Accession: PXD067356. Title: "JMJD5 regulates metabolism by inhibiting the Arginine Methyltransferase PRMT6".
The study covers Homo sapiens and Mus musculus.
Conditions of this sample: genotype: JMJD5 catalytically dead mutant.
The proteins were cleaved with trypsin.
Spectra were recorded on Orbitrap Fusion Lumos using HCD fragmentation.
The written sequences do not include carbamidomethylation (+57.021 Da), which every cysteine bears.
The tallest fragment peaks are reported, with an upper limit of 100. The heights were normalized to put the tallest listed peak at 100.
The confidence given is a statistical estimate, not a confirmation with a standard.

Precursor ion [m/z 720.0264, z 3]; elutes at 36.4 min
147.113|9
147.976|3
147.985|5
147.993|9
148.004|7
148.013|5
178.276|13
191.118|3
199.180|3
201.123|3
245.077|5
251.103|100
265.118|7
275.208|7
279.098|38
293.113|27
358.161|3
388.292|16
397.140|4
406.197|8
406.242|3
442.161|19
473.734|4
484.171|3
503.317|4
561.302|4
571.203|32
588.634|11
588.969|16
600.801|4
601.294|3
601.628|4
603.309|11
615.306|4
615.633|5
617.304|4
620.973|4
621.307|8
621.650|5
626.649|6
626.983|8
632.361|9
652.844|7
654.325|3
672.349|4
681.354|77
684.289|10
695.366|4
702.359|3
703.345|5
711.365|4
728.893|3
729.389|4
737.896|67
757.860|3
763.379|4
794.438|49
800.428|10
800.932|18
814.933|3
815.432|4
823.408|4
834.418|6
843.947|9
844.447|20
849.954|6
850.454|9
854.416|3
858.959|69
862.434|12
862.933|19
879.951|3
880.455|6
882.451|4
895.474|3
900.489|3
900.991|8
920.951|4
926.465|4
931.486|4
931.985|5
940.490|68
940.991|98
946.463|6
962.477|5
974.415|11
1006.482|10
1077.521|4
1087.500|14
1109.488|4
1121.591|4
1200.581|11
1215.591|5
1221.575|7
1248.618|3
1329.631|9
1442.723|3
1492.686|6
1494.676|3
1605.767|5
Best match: DYYEILGVSRGASDEDLKK
P(correct): 0.99
Theoretical neutral mass: 2157.0590 Da; Mass error: -0.7 ppm; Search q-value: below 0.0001; Protein match: DnaJ homolog subfamily B member 12 (DNAJB12, Q9NXW2); Residues the ladder does not order: D1-Y2, S9-R10, G11-A12, S13-D14
Peak assignments:
251.10: a2+
940.99: y17++ 13C
681.35: y13++
858.96: y16++
940.49: y17++
737.90: y14++
794.44: y15++
279.10: b2+
571.20: b4+
293.11: int(YE)
442.16: b3+
388.29: y3+
603.31: y11++
684.29: b5+
1006.48: b18++
147.11: y1+
850.45: y16-NH3++
632.36: y5+
406.20: int(YEI)
265.12: int(YE-CO)
652.84: y12++
275.21: y2+
834.42: y7+
849.95: y16-H2O++
931.99: y17-NH3++
962.48: y9+
245.08: int(DE)
931.49: y17-H2O++
672.35: y13-H2O++
729.39: y14-H2O++ 13C
503.32: y4+
358.16: int(EDL)
728.89: y14-H2O++